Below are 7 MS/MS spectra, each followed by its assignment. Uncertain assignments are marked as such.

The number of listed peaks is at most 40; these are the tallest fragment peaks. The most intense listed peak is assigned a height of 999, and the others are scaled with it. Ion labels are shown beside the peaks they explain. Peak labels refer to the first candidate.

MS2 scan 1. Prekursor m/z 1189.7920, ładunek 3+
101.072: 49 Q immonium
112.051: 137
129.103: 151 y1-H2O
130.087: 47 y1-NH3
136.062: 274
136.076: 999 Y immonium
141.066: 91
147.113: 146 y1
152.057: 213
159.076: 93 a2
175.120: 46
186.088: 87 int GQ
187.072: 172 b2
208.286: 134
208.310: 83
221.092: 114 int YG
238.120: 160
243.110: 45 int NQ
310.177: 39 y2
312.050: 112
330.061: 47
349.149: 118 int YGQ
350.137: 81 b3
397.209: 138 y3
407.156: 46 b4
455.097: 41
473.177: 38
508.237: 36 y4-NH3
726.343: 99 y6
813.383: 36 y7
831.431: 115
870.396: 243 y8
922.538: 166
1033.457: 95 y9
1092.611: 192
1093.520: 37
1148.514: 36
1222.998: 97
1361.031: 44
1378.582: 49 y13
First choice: GEYGQGSS(ph)NYGSEDRDNEYGSSNYGSSNQSYK as its M+1 isotope (30%); GEYGQGS(ph)SNYGSEDRDNEYGSSNYGSSNQSYK as its M+1 isotope (25%); GEYGQGSSNYGS(ph)EDRDNEYGSSNYGSSNQSYK as its M+1 isotope (15%)
The doubt is over which residue is modified.
Observed mass: 3566.354 Da (M+1 peak)

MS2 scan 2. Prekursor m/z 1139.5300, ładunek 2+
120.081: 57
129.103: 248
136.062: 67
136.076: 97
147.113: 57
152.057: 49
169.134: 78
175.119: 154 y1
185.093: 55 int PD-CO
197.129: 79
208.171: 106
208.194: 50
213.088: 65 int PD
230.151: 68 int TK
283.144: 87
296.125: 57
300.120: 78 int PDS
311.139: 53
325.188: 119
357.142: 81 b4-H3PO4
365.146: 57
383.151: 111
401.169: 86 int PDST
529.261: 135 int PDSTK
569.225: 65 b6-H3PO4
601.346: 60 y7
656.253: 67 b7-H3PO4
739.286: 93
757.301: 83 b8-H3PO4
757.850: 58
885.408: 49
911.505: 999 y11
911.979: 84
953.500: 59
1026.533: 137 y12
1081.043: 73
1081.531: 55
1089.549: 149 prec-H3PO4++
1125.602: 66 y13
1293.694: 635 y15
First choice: DSAT(ph)PDSTKPAVDPAAAAAAAAAR as its M+2 isotope (50%); DS(ph)ATPDSTKPAVDPAAAAAAAAAR as its M+2 isotope (20%); DSATPDS(ph)TKPAVDPAAAAAAAAAR as its M+2 isotope (15%)
The doubt is over which residue is modified.
Observed mass: 2277.045 Da (M+2 peak)

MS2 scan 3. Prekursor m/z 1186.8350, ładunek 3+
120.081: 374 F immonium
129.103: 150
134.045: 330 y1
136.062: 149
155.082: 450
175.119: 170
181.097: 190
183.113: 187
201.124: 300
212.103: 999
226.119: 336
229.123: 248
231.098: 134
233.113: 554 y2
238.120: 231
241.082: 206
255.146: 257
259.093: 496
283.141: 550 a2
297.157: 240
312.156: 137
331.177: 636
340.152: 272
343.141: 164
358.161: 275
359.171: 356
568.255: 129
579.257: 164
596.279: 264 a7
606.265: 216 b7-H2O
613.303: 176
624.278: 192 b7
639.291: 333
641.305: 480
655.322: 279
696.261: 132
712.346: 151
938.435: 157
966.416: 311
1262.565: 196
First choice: FYGAGGAPGGM(ox)PGAAPGGFPGGAPGSNDNEGPT(ph)VEEVD as its M+2 isotope (15%); FYGAGGAPGGMPGAAP(ox)GGFPGGAPGS(ph)NDNEGPTVEEVD as its M+2 isotope (10%); FYGAGGAPGGMPGAAPGGFP(ox)GGAPGS(ph)NDNEGPTVEEVD as its M+2 isotope (10%); FYGAGGAPGGMPGAAPGGFPGGAP(ox)GS(ph)NDNEGPTVEEVD as its M+2 isotope (10%)
The doubt is over which residue is modified.
Observed mass: 3557.483 Da (M+2 peak)

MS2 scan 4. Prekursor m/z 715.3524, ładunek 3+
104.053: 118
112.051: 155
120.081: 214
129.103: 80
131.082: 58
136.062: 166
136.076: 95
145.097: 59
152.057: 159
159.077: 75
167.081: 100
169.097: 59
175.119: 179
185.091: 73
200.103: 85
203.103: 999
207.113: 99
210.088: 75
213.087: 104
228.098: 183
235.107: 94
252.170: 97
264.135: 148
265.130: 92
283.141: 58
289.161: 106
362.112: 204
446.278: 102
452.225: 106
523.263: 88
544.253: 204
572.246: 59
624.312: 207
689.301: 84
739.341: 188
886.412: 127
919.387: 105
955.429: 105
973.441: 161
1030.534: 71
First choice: not identified
Observed mass: 2143.035 Da

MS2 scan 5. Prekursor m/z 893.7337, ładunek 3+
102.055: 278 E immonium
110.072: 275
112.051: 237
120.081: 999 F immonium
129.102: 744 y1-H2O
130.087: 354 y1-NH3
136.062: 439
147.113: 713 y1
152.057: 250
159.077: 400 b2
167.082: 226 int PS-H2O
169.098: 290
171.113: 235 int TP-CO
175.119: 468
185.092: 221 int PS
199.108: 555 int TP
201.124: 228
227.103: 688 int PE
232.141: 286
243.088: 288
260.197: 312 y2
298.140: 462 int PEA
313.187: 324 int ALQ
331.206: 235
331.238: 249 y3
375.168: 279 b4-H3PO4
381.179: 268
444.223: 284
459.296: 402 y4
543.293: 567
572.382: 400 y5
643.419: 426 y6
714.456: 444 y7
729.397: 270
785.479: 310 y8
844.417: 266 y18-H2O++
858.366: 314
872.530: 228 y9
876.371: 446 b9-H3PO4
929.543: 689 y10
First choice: SAFS(ph)PSSETPEATSSGM(ox)GSAAALQALK (35%); SAFSPSSETPEATS(ph)SGM(ox)GSAAALQALK (15%); SAFSPSSETPEATSS(ph)GM(ox)GSAAALQALK (15%); SAFSPSSET(ph)PEATSSGM(ox)GSAAALQALK (15%)
The doubt is over which residue is modified.
Observed mass: 2678.179 Da

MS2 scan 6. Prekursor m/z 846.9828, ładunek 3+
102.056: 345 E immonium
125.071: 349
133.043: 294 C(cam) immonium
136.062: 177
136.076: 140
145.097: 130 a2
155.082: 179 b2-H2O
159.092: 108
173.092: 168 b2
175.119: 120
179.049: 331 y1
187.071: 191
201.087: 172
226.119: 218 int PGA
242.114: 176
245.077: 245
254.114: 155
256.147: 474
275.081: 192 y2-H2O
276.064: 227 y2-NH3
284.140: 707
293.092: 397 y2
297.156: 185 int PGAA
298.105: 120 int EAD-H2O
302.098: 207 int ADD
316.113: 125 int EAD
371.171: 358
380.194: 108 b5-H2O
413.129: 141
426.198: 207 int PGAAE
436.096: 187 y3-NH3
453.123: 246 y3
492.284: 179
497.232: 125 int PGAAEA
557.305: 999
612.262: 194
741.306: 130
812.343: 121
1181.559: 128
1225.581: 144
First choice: ATPGAAEADEAEADDEEGEDLC(cam)NC(cam) (60%)
Observed mass: 2537.927 Da

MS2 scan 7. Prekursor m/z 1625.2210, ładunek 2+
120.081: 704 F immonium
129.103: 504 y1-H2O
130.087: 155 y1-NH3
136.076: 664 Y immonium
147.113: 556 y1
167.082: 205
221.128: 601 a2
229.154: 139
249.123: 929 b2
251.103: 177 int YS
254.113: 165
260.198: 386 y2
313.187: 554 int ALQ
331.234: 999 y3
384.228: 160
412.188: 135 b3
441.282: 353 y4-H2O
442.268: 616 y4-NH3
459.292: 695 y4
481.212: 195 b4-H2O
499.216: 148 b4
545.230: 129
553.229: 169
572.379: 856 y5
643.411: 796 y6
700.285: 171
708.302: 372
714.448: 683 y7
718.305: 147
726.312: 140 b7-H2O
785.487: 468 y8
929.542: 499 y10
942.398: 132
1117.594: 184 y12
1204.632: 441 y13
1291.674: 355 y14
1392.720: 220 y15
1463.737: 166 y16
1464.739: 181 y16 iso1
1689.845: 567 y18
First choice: TFYSSSAFS(ph)PSSETPEATSSGMGSAAALQALK as its M+1 isotope (45%); TFYSSSAFSPSSET(ph)PEATSSGMGSAAALQALK as its M+1 isotope (25%); TFYSSS(ph)AFSPSSETPEATSSGMGSAAALQALK as its M+1 isotope (10%); TFYSSSAFSPSS(ph)ETPEATSSGMGSAAALQALK as its M+1 isotope (10%)
The doubt is over which residue is modified.
Observed mass: 3248.427 Da (M+1 peak)

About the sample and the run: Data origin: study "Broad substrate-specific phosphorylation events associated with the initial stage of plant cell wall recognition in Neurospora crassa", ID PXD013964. Organism: Neurospora crassa. Enzyme used for proteolysis: trypsin. The mass spectrometer was Q Exactive.